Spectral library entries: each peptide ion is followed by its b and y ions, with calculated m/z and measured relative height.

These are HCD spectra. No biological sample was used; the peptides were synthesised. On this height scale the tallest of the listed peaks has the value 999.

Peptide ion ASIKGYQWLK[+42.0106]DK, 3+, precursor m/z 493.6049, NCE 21
147.113 | 20 [y1]; 159.076 | 200 [b2]; 262.140 | 80 [y2]; 273.168 | 120 [y4++]; 366.208 | 210 [y5++]; 374.703 | 290 [b7++];
400.255 | 10 [b4]; 430.237 | 40 [y6++]; 432.245 | 789 [y3]; 467.743 | 230 [b8++]; 524.285 | 50 [b9++]; 540.280 | 20 [y8++];
545.329 | 839 [y4]; 604.327 | 180 [y9++]; 609.338 | 10 [b10++]; 620.340 | 200 [b6]; 660.869 | 759 [y10++]; 704.385 | 509 [y11++];
731.409 | 999 [y5]; 748.399 | 659 [b7]; 934.478 | 260 [b8]; 1047.562 | 10 [b9]; 1079.552 | 30 [y8]

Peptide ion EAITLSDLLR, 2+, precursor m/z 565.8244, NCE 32
175.119 | 90 [y1]; 201.087 | 390 [b2]; 288.203 | 40 [y2]; 314.171 | 60 [b3]; 358.719 | 10 [y6++]; 401.287 | 140 [y3];
409.243 | 20 [y7++]; 415.219 | 50 [b4]; 516.314 | 120 [y4]; 603.346 | 799 [y5]; 716.430 | 549 [y6]; 817.478 | 999 [y7];
930.562 | 200 [y8]; 1001.599 | 20 [y9]

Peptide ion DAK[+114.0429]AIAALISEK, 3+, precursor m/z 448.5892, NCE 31
147.113 | 629 [y1]; 187.071 | 120 [b2]; 215.108 | 30 [b3++]; 238.639 | 40 [y4++]; 250.627 | 30 [b4++]; 276.155 | 120 [y2];
295.181 | 80 [y5++]; 330.700 | 20 [y6++]; 342.687 | 30 [b6++]; 363.187 | 959 [y3]; 378.206 | 40 [b7++]; 429.209 | 210 [b3];
476.271 | 999 [y4]; 500.246 | 529 [b4]; 589.356 | 709 [y5]; 613.330 | 270 [b5]; 660.393 | 659 [y6]; 684.367 | 250 [b6];
731.430 | 829 [y7]; 755.405 | 330 [b7]; 844.514 | 100 [y8]; 868.489 | 60 [b8]

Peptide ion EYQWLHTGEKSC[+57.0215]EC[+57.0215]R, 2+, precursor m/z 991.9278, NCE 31
175.119 | 73 [y1]; 335.150 | 208 [y2]; 421.172 | 375 [b3]; 607.251 | 281 [b4]; 624.223 | 62 [y4]; 632.264 | 302 [y10++];
688.806 | 229 [y11++]; 711.255 | 135 [y5]; 720.335 | 94 [b5]; 781.846 | 270 [y12++]; 839.350 | 250 [y6]; 845.875 | 125 [y13++];
857.394 | 156 [b6]; 927.406 | 146 [y14++]; 958.442 | 146 [b7]; 968.392 | 73 [y7]; 1025.414 | 552 [y8]; 1126.462 | 708 [y9];
1144.506 | 52 [b9]; 1263.521 | 999 [y10]; 1272.601 | 42 [b10]; 1376.604 | 250 [y11]; 1562.684 | 104 [y12]

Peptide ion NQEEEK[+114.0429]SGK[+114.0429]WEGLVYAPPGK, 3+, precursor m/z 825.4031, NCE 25
147.113 | 70 [y1]; 243.109 | 320 [b2]; 301.187 | 110 [y3]; 372.151 | 130 [b3]; 398.240 | 999 [y4]; 469.277 | 190 [y5];
629.787 | 130 [b9++]; 632.340 | 360 [y6]; 722.826 | 130 [b10++]; 731.409 | 320 [y7]; 872.400 | 240 [b13++]; 901.514 | 420 [y9];
921.934 | 200 [b14++]; 987.508 | 140 [y16++]; 1003.466 | 100 [b15++]; 1030.557 | 370 [y10]; 1038.985 | 230 [b16++]; 1052.029 | 320 [y17++];
1116.550 | 579 [y18++]; 1216.636 | 260 [y11]